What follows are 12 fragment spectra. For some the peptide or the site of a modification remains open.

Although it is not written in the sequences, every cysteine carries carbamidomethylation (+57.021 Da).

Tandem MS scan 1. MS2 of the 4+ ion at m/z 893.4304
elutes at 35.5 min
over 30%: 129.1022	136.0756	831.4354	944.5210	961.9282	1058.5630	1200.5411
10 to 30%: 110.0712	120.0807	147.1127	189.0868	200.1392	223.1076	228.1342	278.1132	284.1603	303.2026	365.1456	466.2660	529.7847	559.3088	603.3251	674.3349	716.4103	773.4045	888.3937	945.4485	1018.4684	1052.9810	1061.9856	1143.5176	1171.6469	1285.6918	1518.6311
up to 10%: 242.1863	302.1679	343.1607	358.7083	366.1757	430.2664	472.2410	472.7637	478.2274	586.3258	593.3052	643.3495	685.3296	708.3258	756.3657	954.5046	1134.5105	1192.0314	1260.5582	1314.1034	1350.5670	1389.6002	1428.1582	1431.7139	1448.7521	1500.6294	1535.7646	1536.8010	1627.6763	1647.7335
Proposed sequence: STLKEDVGDEGEEEKEFISYNINIDIHYGVK
Conf.: near certain, 99%
Could also be: -
Intensity explained: 95% | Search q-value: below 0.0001 | Protein: Cytoplasmic dynein 1 heavy chain 1 (DYNC1H1, Q14204) | Location: 82-112
Fragment annotation: 110.0712 = imm H; 120.0807 = imm F; 129.1022 = y1-H2O; 136.0756 = imm Y; 147.1127 = y1; 189.0868 = b2; 200.1392 = int. NI-CO; 228.1342 = int. NI; 242.1863 = int. LK; 278.1132 = int. YN; 284.1603 = b3-H2O; 302.1679 = b3; 303.2026 = y3; 343.1607 = int. NID; 358.7083 = y6²⁺; 365.1456 = int. SYN; 366.1757 = int. DIH; 430.2664 = b4; 466.2660 = y4; 472.2410 = int. KEDV; 472.7637 = y8²⁺; 478.2274 = int. ISYN; 529.7847 = y9²⁺; 559.3088 = b5; 586.3258 = y10²⁺; 603.3251 = y5; 643.3495 = y11²⁺; 674.3349 = b6; 708.3258 = b19³⁺; 716.4103 = y6; 773.4045 = b7; 831.4354 = y7; 888.3937 = b16²⁺; 944.5210 = y8; 945.4485 = b9; 961.9282 = b17²⁺; 1018.4684 = b18²⁺; 1052.9810 = b19-H2O²⁺; 1058.5630 = y9; 1061.9856 = b19²⁺; 1134.5105 = b20-H2O²⁺; 1143.5176 = b20²⁺; 1171.6469 = y10; 1192.0314 = b21-NH3²⁺; 1200.5411 = b21²⁺; 1260.5582 = b12; 1285.6918 = y11; 1314.1034 = b23²⁺; 1389.6002 = b13; 1428.1582 = b25²⁺; 1431.7139 = y12-NH3; 1448.7521 = y12; 1500.6294 = b14-H2O; 1518.6311 = b14

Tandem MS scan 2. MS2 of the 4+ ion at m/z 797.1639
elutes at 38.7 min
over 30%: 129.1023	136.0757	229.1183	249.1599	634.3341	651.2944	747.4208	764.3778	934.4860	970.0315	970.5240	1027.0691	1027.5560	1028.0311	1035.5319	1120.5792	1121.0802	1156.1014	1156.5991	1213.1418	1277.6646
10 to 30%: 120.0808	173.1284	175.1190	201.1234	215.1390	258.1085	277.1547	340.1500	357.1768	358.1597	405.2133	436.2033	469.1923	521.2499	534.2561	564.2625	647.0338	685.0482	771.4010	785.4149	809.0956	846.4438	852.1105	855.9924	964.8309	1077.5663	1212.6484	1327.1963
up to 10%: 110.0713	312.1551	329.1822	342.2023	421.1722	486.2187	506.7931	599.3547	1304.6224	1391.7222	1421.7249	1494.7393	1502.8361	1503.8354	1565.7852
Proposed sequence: LYQEVEIASVDAFQGREKDFIILSCVR
Conf.: very likely, 90%
Could also be: -
Intensity explained: 43% | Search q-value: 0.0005 | Protein: Regulator of nonsense transcripts 1 (UPF1, Q92900) | Location: 828-854
Fragment annotation: 120.0808 = imm F; 136.0757 = imm Y; 175.1190 = y1; 249.1599 = a2; 277.1547 = b2; 340.1500 = int. EVE-H2O; 342.2023 = int. VEI; 357.1768 = int. QEV; 358.1597 = int. EVE; 405.2133 = b3; 421.1722 = int. YQE; 486.2187 = int. QEVE; 521.2499 = y4; 534.2561 = b4; 634.3341 = y5; 747.4208 = y6; 1120.5792 = y19²⁺; 1121.0802 = y19²⁺ iso1; 1156.1014 = y20²⁺; 1156.5991 = y20²⁺ iso1; 1212.6484 = y21²⁺; 1213.1418 = y21²⁺ iso1

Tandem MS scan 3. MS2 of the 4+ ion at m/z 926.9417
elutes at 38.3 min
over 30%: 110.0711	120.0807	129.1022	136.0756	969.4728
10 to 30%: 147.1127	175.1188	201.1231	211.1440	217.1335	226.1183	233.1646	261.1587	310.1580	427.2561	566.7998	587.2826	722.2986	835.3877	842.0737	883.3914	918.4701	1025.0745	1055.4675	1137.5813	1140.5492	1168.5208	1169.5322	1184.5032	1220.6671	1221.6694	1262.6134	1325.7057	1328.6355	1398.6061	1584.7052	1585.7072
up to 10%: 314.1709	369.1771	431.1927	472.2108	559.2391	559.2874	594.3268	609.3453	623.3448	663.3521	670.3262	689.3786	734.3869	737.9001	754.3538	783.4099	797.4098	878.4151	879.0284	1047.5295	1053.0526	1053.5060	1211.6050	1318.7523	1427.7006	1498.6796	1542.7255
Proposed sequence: LFYHKPQFAILDECTSAVSVDVEGYIYSHCR
Conf.: very likely, 90%
Could also be: -
Intensity explained: 41% | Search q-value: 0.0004 | Protein: ATP-binding cassette sub-family D member 3 (ABCD3, P28288) | Location: 584-614
Fragment annotation: 110.0711 = imm H; 120.0807 = imm F; 136.0756 = imm Y; 175.1188 = y1; 233.1646 = a2; 261.1587 = b2; 314.1709 = int. VDV; 472.2108 = y3; 559.2391 = y4; 566.7998 = b9²⁺; 623.3448 = b10²⁺; 689.3786 = b5; 722.2986 = y5; 835.3877 = y6; 1055.4675 = y8; 1184.5032 = y9; 1211.6050 = b21²⁺; 1398.6061 = y11; 1584.7052 = y13; 1585.7072 = y13 iso1

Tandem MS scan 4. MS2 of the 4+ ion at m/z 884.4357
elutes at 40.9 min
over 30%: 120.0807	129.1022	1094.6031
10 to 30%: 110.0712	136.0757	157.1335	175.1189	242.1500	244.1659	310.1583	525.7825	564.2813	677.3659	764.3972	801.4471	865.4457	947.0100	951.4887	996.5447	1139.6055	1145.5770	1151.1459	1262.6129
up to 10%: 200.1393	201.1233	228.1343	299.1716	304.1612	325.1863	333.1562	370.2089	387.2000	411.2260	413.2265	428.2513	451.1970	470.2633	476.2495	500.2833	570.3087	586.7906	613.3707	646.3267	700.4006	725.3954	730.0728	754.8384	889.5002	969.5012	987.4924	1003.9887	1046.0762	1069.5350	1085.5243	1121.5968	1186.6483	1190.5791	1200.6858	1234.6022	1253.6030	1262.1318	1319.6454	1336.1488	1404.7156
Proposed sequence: KLADQCTGLQGFLVFHSFGGGTGSGFTSLLM[Oxidation]ER
Conf.: very likely, 90%
Could also be: -
Intensity explained: 38% | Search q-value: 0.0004
Fragment annotation: 110.0712 = imm H; 120.0807 = imm F; 175.1189 = y1; 299.1716 = int. GLQ; 304.1612 = y2; 333.1562 = int. QGF; 387.2000 = y3-CH4SO; 411.2260 = b4-NH3; 428.2513 = b4; 451.1970 = y3; 500.2833 = y4-CH4SO; 564.2813 = y4; 586.7906 = b11²⁺; 613.3707 = y5-CH4SO; 677.3659 = y5; 700.4006 = y6-CH4SO; 764.3972 = y6; 801.4471 = y7-CH4SO; 865.4457 = y7; 987.4924 = b9; 1069.5350 = y9; 1253.6030 = b25-NH3²⁺; 1319.6454 = b12

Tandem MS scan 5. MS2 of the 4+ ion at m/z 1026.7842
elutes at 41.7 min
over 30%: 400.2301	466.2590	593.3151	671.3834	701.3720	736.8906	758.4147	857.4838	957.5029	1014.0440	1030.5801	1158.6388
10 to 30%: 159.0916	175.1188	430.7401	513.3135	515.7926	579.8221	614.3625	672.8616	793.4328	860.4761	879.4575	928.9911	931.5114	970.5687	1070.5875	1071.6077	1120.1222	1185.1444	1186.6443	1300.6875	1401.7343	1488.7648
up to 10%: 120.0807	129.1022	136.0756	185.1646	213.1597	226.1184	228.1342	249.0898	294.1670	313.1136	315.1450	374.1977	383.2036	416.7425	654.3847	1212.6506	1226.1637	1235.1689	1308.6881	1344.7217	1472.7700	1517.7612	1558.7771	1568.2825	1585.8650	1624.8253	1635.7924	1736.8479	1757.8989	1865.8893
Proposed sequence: RHEGLPGLAVQWGAIGDVGILVETM[Oxidation]STNDTIVSGTLPQR
Conf.: near certain, 99%
Could also be: -
Intensity explained: 94% | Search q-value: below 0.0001 | Protein: Fatty acid synthase (FASN, P49327) | Location: 2049-2087
Fragment annotation: 159.0916 = imm W; 175.1188 = y1; 185.1646 = int. LV-CO; 213.1597 = int. LV; 226.1184 = int. PQ; 228.1342 = int. VQ; 249.0898 = int. TM[Oxidation]; 294.1670 = b2; 315.1450 = int. QW; 374.1977 = b7²⁺; 383.2036 = y3-NH3; 400.2301 = y3; 430.7401 = b8²⁺; 466.2590 = b9²⁺; 513.3135 = y4; 515.7926 = b10²⁺; 579.8221 = b11²⁺; 593.3151 = b5; 614.3625 = y5; 671.3834 = y6; 672.8616 = b12²⁺; 701.3720 = b13²⁺; 736.8906 = b14²⁺; 758.4147 = y7; 793.4328 = b15²⁺; 857.4838 = y8; 860.4761 = b8; 879.4575 = b17²⁺; 928.9911 = b18²⁺; 931.5114 = b9; 957.5029 = b19²⁺; 970.5687 = y9; 1014.0440 = b20²⁺; 1030.5801 = b10; 1070.5875 = b21²⁺; 1071.6077 = y10; 1120.1222 = b22²⁺; 1158.6388 = b11; 1186.6443 = y11; 1226.1637 = b24-H2O²⁺; 1235.1689 = b24²⁺; 1300.6875 = y12; 1308.6881 = b25²⁺; 1344.7217 = b12; 1401.7343 = b13; 1472.7700 = b14; 1488.7648 = y14; 1558.7771 = b30-H2O²⁺; 1585.8650 = b15; 1635.7924 = y15; 1736.8479 = y16; 1757.8989 = b17; 1865.8893 = y17

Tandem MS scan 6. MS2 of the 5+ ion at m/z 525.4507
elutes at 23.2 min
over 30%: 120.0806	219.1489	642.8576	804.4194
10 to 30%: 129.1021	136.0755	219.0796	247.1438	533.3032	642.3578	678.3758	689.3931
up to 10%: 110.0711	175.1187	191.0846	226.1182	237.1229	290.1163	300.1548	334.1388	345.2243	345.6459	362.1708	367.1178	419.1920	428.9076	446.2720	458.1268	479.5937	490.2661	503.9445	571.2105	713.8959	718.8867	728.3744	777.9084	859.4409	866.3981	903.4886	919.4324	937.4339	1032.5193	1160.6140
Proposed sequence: CCHLFSTYVASHKIEKEEQEK
Conf.: very likely, 90%
Could also be: -
Intensity explained: 25% | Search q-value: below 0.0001 | Protein: Golgi resident protein GCP60 (ACBD3, Q9H3P7) | Location: 168-188
Fragment annotation: 110.0711 = imm H; 120.0806 = imm F; 129.1021 = y1-H2O; 136.0755 = imm Y; 458.1268 = b3; 571.2105 = b4; 728.3744 = y12²⁺; 777.9084 = y13²⁺; 859.4409 = y14²⁺; 919.4324 = y7; 1032.5193 = y8; 1160.6140 = y9

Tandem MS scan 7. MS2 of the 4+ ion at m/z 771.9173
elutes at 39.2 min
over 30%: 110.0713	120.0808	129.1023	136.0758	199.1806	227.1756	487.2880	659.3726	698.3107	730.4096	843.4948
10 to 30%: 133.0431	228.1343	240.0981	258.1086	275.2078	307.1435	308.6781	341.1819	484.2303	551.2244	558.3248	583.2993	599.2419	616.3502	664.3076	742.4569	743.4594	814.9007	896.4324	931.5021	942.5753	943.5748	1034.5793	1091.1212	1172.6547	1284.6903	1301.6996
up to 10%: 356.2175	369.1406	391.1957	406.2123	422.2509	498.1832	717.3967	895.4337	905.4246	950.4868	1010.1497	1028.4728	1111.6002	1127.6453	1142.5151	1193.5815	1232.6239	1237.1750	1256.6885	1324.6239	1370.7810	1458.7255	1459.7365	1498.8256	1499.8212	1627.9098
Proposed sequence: LIEQEEYLNVQVKELEANVLATAPDKK
Conf.: near certain, 99%
Could also be: -
Intensity explained: 51% | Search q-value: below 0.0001 | Protein: Structural maintenance of chromosomes protein 4 (SMC4, Q9NTJ3) | Location: 828-854
Fragment annotation: 129.1023 = y1-H2O; 136.0758 = imm Y; 199.1806 = a2; 227.1756 = b2; 228.1343 = int. LN; 240.0981 = int. EQ-H2O; 258.1086 = int. EQ; 275.2078 = y2; 341.1819 = int. PDK; 356.2175 = b3; 391.1957 = int. YLN; 422.2509 = y8²⁺; 487.2880 = y4; 558.3248 = y5; 659.3726 = y6; 730.4096 = y7; 843.4948 = y8; 905.4246 = b7; 1127.6453 = y11; 1256.6885 = y12; 1498.8256 = y14; 1499.8212 = y14 iso1

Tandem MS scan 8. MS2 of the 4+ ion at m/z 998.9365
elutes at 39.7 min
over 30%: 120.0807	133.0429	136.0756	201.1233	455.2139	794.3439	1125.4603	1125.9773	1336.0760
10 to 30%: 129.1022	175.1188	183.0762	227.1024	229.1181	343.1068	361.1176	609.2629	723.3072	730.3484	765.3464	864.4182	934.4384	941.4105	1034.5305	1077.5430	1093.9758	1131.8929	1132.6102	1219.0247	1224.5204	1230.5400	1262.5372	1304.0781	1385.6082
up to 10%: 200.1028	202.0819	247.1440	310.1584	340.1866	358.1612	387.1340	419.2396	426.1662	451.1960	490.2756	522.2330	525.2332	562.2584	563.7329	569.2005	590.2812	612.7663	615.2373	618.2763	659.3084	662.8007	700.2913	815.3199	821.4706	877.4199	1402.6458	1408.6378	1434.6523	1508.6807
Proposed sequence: EACPELDYFVVFSSVSCGRGNAGQSNYGFANSAM[Oxidation]ER
Conf.: very likely, 90%
Could also be: -
Intensity explained: 59% | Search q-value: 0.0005 | Protein: Fatty acid synthase (FASN, P49327) | Location: 2008-2043
Fragment annotation: 120.0807 = imm F; 133.0429 = imm C(cam); 136.0756 = imm Y; 175.1188 = y1; 183.0762 = b2-H2O; 340.1866 = int. PEL; 343.1068 = b3-H2O; 358.1612 = int. ELD; 361.1176 = b3; 387.1340 = int. CPE; 426.1662 = int. DYF; 451.1960 = y3; 455.2139 = int. PELD; 522.2330 = y4; 525.2332 = int. DYFV; 569.2005 = b5-H2O; 609.2629 = y5; 618.2763 = int. PELDY; 659.3084 = y6-CH4SO; 700.2913 = b6; 723.3072 = y6; 730.3484 = y7-CH4SO; 765.3464 = int. PELDYF; 794.3439 = y7; 815.3199 = b7; 877.4199 = y8-CH4SO; 934.4384 = y9-CH4SO; 941.4105 = y8; 1093.9758 = b19-NH3²⁺; 1125.4603 = b9; 1224.5204 = b10; 1402.6458 = y27-CH4SO²⁺; 1434.6523 = y27²⁺

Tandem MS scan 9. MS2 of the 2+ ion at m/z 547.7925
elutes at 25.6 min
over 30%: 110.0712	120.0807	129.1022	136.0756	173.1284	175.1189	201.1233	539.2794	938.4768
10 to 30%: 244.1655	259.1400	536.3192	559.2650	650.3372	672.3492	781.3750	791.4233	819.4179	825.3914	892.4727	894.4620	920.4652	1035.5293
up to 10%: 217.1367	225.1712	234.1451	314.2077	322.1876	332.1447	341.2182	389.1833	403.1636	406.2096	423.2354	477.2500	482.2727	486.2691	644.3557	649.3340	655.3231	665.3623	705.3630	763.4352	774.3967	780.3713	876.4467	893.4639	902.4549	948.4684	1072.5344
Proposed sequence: RLCEIFTR
Conf.: near certain, 99%
Could also be: -
Intensity explained: 51% | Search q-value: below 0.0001
Fragment annotation: 120.0807 = imm F; 175.1189 = y1; 259.1400 = y2-NH3; 403.1636 = int. LCE; 406.2096 = y3-NH3; 423.2354 = y3; 536.3192 = y4; 539.2794 = precursor-NH3²⁺; 559.2650 = b4; 644.3557 = a5; 655.3231 = b5-NH3; 665.3623 = y5; 672.3492 = b5; 791.4233 = a6; 819.4179 = b6; 825.3914 = y6; 892.4727 = a7; 902.4549 = b7-H2O; 920.4652 = b7; 938.4768 = y7

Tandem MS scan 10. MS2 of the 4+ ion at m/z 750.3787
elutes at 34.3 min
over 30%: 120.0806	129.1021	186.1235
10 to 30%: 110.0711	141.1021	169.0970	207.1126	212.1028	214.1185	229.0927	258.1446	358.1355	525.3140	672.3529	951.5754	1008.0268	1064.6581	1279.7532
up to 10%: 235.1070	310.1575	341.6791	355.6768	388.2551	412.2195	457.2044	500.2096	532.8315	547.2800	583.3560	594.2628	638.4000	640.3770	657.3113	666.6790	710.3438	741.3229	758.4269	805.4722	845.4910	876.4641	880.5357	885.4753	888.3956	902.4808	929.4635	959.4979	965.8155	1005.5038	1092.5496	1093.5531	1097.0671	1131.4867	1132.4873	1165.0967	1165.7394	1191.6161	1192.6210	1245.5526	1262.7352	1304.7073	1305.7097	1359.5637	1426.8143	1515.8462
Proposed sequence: NVNNEVHFFENNNFNTIANKLHLQK
Conf.: very likely, 90%
Could also be: -
Intensity explained: 56% | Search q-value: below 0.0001 | Protein: Eukaryotic translation initiation factor 2A (EIF2A, Q9BY44) | Location: 145-169
Fragment annotation: 110.0711 = imm H; 120.0806 = imm F; 129.1021 = y1-H2O; 186.1235 = a2; 214.1185 = b2; 229.0927 = int. NN; 258.1446 = y2-NH3; 358.1355 = int. NNE; 388.2551 = y3; 457.2044 = int. VNNE; 525.3140 = y4; 532.8315 = y9²⁺; 583.3560 = y10²⁺; 638.4000 = y5; 640.3770 = y11²⁺; 876.4641 = y15-NH3²⁺; 880.5357 = y7; 951.5754 = y8; 1064.6581 = y9; 1165.0967 = y19²⁺; 1279.7532 = y11; 1426.8143 = y12

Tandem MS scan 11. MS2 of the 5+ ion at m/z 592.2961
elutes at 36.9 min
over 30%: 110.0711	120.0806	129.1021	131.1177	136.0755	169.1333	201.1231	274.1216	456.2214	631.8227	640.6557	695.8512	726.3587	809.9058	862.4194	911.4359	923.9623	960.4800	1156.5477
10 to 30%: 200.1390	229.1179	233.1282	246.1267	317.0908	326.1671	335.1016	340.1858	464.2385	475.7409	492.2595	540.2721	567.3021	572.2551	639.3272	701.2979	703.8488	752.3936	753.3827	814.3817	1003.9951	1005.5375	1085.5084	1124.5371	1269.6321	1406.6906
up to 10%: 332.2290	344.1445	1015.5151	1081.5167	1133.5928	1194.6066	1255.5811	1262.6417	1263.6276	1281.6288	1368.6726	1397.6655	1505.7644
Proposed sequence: IGRYHQHLQEQLDLDLSPLEYMMK
Conf.: very likely, 90%
Could also be: -
Intensity explained: 43% | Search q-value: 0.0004 | Protein: ATP-binding cassette sub-family F member 2 (ABCF2, Q9UG63) | Location: 462-485
Fragment annotation: 110.0711 = imm H; 129.1021 = y1-H2O; 136.0755 = imm Y; 340.1858 = int. PLE; 344.1445 = int. DLD; 456.2214 = y7²⁺; 464.2385 = b11³⁺; 540.2721 = b13³⁺; 567.3021 = b9²⁺; 572.2551 = y4; 631.8227 = b10²⁺; 695.8512 = b11²⁺; 701.2979 = y5; 752.3936 = b12²⁺; 809.9058 = b13²⁺; 814.3817 = y6; 911.4359 = y7; 923.9623 = b15²⁺; 1005.5375 = b8; 1015.5151 = b17-NH3²⁺; 1133.5928 = b9; 1262.6417 = b10; 1397.6655 = b23-NH3²⁺

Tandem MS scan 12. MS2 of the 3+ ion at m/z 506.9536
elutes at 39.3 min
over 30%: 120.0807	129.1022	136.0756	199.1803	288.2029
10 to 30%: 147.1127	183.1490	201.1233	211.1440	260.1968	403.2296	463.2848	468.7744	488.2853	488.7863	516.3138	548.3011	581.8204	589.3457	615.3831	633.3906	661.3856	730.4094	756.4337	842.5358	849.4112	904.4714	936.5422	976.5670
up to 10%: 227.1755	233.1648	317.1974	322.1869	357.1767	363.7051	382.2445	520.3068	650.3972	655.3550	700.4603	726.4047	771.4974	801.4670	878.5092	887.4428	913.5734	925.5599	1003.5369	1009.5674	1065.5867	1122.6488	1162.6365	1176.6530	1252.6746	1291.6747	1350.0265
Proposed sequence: IRFMLQDVIDLR
Conf.: toss-up, 50%
Could also be: IRFMLQDVLDLR (toss-up, 50%)
I/L variants: identical fragment masses.
Fragment annotation for the first candidate: 120.0807 = imm F; 288.2029 = y2; 322.1869 = b5-H2O²⁺; 357.1767 = int. LQD; 403.2296 = y3; 516.3138 = y4; 520.3068 = a4; 548.3011 = b4; 615.3831 = y5; 633.3906 = a5; 661.3856 = b5; 730.4094 = y6; 887.4428 = b7-NH3; 904.4714 = b7; 1003.5369 = b8

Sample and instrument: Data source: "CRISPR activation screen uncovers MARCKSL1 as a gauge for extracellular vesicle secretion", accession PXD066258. Biological source: Homo sapiens. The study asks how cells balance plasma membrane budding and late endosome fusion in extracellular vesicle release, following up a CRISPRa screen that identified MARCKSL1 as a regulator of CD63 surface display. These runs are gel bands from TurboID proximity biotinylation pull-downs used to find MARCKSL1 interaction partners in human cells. The enzyme used for digestion was trypsin. Peptides were fragmented with HCD.